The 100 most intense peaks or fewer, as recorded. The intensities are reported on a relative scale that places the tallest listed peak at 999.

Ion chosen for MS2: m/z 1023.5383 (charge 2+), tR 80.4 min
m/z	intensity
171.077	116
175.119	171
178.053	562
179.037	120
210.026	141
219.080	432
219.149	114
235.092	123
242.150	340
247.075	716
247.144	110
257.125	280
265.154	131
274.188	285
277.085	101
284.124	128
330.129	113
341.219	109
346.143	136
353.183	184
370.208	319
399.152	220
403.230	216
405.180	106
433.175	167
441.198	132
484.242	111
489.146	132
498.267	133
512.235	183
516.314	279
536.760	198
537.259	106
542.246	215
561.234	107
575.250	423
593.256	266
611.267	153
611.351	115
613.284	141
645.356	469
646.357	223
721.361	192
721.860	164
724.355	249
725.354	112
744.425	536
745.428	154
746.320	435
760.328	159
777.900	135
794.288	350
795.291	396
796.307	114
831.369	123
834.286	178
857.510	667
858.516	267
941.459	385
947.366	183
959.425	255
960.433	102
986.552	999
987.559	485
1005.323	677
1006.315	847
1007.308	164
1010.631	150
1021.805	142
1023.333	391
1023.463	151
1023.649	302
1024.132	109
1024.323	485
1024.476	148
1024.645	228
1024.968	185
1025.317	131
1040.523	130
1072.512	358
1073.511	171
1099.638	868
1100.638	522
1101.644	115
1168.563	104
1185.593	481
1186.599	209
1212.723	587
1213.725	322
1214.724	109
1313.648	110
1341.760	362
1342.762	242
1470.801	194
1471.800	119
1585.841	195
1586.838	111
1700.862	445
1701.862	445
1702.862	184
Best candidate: M(ox)EGVQQAAQLIQQLQVFV
How sure: 0.90
Modified residues: oxidation on M1; Protein match: Thioredoxin-like protein slr0233 (slr0233, P52232); Organism: Synechocystis sp.; Observed mass: 2045.062 Da; Order not fixed by the main ion series: M1-E2, G3-V4, Q6-A7, Q13-V16, F17-V18
Ions assigned:
y2-H2O 247.144
y2 265.154
b2 277.085
a4 405.180
b4 433.175
b5 561.234
b7 760.328
b8 831.369
b9 959.425
b9 M+1 960.433
b10 1072.512
b10 M+1 1073.511
b11-NH3 1168.563
b11 1185.593
b11 M+1 1186.599
b12 1313.648
Another precursor seems to contribute: DMVDDEELLELVELEVR/2 at m/z 1023.50, with y1 175.119, b2 247.075, y2 274.188, b3 346.143, y3 403.230, y4 516.314, y5 645.356, y6 744.425, b7 834.286, y7 857.510, b8 947.366, y8 986.552, y9 1099.638, y10 1212.723, y11 1341.760, y12 1470.801, y14 1700.862

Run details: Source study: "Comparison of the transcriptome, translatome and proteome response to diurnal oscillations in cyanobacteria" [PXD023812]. Sample source (organism): Synechocystis sp. PCC 6803 substr. GT-I. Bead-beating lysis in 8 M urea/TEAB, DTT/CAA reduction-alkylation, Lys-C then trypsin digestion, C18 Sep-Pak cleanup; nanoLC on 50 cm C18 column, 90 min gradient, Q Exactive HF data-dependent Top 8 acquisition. Sample conditions: strain: PCC 6803 substrain GT-I; material: cells; medium: BG-11; setting: turbidostat photobioreactor, artificial day-night light regime, 7% CO2. The proteins were cleaved with trypsin. The mass spectrometer used was Q Exactive HF, with HCD as the fragmentation method.